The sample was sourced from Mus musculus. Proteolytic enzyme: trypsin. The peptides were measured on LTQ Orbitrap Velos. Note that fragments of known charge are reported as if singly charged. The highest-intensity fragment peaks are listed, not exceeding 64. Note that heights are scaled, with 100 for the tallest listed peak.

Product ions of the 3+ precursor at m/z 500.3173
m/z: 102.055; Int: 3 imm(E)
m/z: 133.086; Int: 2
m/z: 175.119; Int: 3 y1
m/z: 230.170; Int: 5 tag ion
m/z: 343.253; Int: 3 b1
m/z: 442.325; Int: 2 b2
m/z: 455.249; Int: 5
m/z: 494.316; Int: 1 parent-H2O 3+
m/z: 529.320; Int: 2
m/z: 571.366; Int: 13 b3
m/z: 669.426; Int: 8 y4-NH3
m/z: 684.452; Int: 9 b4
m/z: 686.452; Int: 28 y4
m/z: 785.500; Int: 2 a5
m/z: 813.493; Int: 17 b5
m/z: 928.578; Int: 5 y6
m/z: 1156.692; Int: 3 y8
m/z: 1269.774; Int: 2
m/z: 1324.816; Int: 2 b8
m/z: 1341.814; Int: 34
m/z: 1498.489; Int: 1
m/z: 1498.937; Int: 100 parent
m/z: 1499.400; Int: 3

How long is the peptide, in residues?
The peptide is 9 residues long.

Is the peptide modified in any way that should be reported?
Reportable modification: yes; a TMT 6/10/11-plex tag on the N-terminus and a TMT 6/10/11-plex tag on K8.

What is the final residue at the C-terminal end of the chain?
Arginine, R.

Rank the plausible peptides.
- [TMT6plex]-LVEIEPGK[TMT6plex]R (0.99)

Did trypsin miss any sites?
Yes: after K8 (1 in all).

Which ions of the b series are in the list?
b1, b2, b3, b4, b5 and b8.

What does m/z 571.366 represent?
m/z 571.366: b3, the first 3 residues (LVE), charge 1+.

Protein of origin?
Ras-related protein Rab-39B (Rab39b, Q8BHC1), residues 49 to 57.